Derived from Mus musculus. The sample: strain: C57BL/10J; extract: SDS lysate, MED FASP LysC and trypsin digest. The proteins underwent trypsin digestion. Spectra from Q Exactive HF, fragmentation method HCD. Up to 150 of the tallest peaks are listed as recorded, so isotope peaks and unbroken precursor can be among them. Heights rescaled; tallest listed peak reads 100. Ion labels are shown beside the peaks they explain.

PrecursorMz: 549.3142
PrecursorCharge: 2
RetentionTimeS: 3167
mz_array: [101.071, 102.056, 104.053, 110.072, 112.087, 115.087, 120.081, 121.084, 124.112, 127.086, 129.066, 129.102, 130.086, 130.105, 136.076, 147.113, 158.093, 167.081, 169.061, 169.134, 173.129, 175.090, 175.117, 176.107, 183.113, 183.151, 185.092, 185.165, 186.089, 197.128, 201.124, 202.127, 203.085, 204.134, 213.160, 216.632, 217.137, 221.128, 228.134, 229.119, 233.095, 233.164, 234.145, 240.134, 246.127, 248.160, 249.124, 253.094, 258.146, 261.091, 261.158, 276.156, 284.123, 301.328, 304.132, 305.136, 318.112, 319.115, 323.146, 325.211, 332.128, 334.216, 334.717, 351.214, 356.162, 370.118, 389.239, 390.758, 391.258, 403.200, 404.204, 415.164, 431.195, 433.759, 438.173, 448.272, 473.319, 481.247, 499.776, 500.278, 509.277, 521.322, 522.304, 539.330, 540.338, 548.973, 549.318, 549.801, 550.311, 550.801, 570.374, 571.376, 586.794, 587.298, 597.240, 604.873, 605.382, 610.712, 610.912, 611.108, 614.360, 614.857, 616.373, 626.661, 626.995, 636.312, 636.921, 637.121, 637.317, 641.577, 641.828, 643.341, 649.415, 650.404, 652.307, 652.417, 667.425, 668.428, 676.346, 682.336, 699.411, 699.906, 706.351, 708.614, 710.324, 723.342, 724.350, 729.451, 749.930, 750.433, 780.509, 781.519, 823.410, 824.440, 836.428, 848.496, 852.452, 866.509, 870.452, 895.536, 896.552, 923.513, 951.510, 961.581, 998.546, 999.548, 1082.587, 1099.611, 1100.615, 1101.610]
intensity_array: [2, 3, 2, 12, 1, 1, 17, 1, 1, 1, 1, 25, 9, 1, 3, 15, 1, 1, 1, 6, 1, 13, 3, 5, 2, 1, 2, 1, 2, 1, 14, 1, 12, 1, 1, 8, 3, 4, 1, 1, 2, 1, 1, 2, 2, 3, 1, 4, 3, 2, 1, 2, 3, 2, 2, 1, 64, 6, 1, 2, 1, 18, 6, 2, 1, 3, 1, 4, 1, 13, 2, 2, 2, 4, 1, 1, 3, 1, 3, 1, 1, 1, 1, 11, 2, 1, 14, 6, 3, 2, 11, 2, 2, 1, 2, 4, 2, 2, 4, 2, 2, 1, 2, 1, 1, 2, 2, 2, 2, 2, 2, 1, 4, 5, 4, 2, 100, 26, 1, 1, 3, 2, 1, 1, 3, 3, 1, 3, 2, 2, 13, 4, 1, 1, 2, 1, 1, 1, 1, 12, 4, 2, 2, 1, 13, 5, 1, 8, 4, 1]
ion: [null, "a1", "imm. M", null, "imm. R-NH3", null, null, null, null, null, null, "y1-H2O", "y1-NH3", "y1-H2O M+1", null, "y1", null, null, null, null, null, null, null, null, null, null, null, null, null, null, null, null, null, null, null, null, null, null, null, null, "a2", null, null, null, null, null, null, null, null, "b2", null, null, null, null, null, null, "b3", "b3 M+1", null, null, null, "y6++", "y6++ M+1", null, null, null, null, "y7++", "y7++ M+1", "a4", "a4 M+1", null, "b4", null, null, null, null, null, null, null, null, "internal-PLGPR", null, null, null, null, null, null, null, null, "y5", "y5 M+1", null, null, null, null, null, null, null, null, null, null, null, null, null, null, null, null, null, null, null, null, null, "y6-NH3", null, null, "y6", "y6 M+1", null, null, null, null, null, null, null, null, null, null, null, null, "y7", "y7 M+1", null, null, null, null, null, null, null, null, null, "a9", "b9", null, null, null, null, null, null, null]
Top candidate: EMGIPLGPRK [0.75]